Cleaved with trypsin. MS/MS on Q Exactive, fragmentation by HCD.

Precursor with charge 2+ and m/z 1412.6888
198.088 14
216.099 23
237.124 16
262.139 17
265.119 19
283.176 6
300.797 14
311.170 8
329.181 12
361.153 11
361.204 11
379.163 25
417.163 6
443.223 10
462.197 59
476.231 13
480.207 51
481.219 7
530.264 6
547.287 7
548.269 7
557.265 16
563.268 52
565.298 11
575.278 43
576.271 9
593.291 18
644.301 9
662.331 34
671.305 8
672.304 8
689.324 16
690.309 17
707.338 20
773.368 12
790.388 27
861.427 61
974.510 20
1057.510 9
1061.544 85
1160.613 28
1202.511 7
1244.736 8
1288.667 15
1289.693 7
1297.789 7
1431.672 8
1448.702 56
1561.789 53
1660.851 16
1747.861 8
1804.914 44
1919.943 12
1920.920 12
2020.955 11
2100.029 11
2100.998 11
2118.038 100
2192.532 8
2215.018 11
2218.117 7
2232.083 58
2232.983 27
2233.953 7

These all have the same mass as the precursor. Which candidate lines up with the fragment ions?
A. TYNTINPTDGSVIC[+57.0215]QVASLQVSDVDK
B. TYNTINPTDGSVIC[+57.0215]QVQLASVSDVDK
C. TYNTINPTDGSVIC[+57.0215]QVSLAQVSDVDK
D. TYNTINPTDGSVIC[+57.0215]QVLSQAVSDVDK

C
How many b and y ions match? 23 for A, 22 for B, 25 for C and 23 for D.

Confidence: high
Peak identities:
262.139	y(2) +DK
361.204	y(3) +V
476.231	y(4) +D
563.268	y(5) +S
662.331	y(6) +V
790.388	y(7) +Q
861.427	y(8) +A
974.510	y(9) +L
1061.544	y(10) +S
1160.613	y(11) +V
1288.667	y(12) +Q
1448.702	y(13) +C[+57.0215]
1561.789	y(14) +I
1660.851	y(15) +V
1747.861	y(16) +S
1804.914	y(17) +G
1919.943	y(18) +D
2020.955	y(19) +T
2118.038	y(20) +P
2232.083	y(21) +N
265.119	b(2) +TY
379.163	b(3) +N
480.207	b(4) +T
593.291	b(5) +I
707.338	b(6) +N
773.368	y(7)-NH3
1431.672	y(13)-NH3
2100.029	y(20)-H2O
2100.998	y(20)-NH3
2215.018	y(21)-NH3
361.153	b(3)-H2O
462.197	b(4)-H2O
575.278	b(5)-H2O
576.271	b(5)-NH3
689.324	b(6)-H2O
690.309	b(6)-NH3
237.124	a(2)
565.298	a(5)
198.088	int(NT-H2O)
216.099	int(NT)
311.170	int(NTI-H2O)
329.181	int(NTI)
417.163	int(SDVD)
443.223	int(NTIN)